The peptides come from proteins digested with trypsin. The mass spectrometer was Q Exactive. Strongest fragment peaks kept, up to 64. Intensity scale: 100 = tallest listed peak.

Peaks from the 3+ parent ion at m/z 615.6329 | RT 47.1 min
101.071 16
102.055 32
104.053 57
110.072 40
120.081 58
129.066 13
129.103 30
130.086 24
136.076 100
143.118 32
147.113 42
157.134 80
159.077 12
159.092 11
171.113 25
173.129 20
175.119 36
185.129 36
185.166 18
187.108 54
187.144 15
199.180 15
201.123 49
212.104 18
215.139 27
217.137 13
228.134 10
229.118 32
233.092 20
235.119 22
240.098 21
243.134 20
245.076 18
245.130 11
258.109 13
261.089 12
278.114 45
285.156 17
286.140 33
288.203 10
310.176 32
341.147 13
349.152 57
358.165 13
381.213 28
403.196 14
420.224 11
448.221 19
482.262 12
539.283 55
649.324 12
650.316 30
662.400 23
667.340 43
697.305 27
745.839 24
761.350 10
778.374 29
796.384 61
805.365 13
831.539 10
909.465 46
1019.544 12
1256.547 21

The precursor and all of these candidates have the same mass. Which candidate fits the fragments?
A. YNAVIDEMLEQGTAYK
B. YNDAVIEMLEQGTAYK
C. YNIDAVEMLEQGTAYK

It is A, YNAVIDEMLEQGTAYK.

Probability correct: 99%
Peak identities:
ion	m/z
Q immonium	101.071
E immonium	102.055
M immonium	104.053
y1-H2O+	129.103
y1-NH3+	130.086
Y immonium	136.076
int(AV-CO)	143.118
y1+	147.113
int(GT)	159.077
int(AV)	171.113
int(ID-CO)	201.123
int(LE-CO)	215.139
int(ML-CO)	217.137
int(ID)	229.118
int(EQ-H2O)	240.098
int(LE)	243.134
int(DE)	245.076
int(ML)	245.130
int(EQ)	258.109
b2-NH3+	261.089
b2+	278.114
int(NAV)	285.156
y2+	310.176
b3+	349.152
y3+	381.213
a4+	420.224
b4+	448.221
y4+	482.262
y5+	539.283
y6-H2O+	649.324
y6-NH3+	650.316
y6+	667.340
y7-H2O+	778.374
y7+	796.384
b7+	805.365
y8+	909.465